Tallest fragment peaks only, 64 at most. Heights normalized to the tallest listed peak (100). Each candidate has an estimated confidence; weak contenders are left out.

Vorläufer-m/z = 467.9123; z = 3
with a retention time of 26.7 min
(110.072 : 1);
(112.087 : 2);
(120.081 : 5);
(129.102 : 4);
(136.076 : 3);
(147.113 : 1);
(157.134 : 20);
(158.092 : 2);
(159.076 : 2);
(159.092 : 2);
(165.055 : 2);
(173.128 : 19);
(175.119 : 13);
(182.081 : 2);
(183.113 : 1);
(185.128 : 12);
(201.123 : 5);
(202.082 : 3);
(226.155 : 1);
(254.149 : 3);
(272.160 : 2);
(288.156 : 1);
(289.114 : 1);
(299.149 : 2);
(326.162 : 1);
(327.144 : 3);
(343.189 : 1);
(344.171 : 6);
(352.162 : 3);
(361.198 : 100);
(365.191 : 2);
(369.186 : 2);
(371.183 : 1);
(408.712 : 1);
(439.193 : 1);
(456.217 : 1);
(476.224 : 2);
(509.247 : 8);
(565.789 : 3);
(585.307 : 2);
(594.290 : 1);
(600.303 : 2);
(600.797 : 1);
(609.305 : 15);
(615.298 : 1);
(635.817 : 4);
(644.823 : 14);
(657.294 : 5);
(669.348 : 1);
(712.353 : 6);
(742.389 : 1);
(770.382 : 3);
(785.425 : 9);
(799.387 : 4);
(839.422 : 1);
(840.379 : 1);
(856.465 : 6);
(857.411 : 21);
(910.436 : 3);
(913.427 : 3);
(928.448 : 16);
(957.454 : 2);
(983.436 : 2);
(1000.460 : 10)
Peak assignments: 175.12: y1 +R, 361.20: y2 +W, 476.22: y3 +D, 365.19: y5^2+ +PR, 408.71: y6^2+ +S, 509.25: y8^2+ +SN, 565.79: y9^2+ +I, 609.31: y10^2+ +S, 644.82: y11^2+ +A, 185.13: b2 +IA, 272.16: b3 +S, 158.09: y1-17, 343.19: y2-18, 344.17: y2-17, 615.30: y4-17, 712.35: y5-17, 799.39: y6-17, 913.43: y7-17, 1000.46: y8-17, 600.30: y10-18^2+, 600.80: y10-17^2+, 635.82: y11-18^2+, 254.15: b3-18, 157.13: a2, 159.08: AS internal, 173.13: SI-28 internal, 183.11: SI-18 internal, 201.12: SI internal, 202.08: SN internal, 288.16: SIS internal, 289.11: SNS internal, 369.19: PRD internal, 456.22: SPRD internal, 112.09: imm R-17, 159.09: imm W
Best candidate: IASISNSPRDWR
ID confidence: very strong
Mods: none
Chemical formula: C60H96N20O19
Calculated mass: 1400.7161 Da
Mass error: -0.7 ppm
Bond coverage: 9 of 11
Neutral mass: 1400.715 Da
Residues the ladder does not order: S5-N6, P8-R9

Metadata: Fragmentation by HCD. Source: synthetic peptides.